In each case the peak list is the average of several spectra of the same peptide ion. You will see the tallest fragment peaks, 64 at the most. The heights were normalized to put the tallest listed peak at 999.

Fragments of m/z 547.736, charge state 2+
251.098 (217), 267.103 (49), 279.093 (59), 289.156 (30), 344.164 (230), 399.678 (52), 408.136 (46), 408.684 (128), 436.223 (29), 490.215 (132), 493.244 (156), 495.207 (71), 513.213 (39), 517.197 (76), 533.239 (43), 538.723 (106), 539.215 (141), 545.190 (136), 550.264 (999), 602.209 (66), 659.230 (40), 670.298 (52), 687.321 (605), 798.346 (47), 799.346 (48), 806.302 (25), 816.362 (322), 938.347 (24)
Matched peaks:
ion	m/z
a2	251.098
int EH	267.103
b2	279.093
y2	289.156
y6^2+	344.164
y7-H2O^2+	399.678
b3	408.136
y7^2+	408.684
y3	436.223
y8^2+	490.215
y4	493.244
a4	517.197
y5-NH3	533.239
p-H2O^2+	538.723
p-NH3^2+	539.215
b4	545.190
y5	550.264
b5	602.209
b6	659.230
y6-NH3	670.298
y6	687.321
y7-H2O	798.346
y7-H2O 13C	799.346
b7	806.302
y7	816.362
Interpretation: DYEHGGFNR
Match confidence: 99%
Not ruled out: none close
PTMs: none
Formula: C47H63N15O16
Theoretical neutral mass: 1093.4577 Da
Order not fixed by the main ion series: N8-R9

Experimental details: Sampled organism(s): Zea mays. MS2 fragmentation method: CID.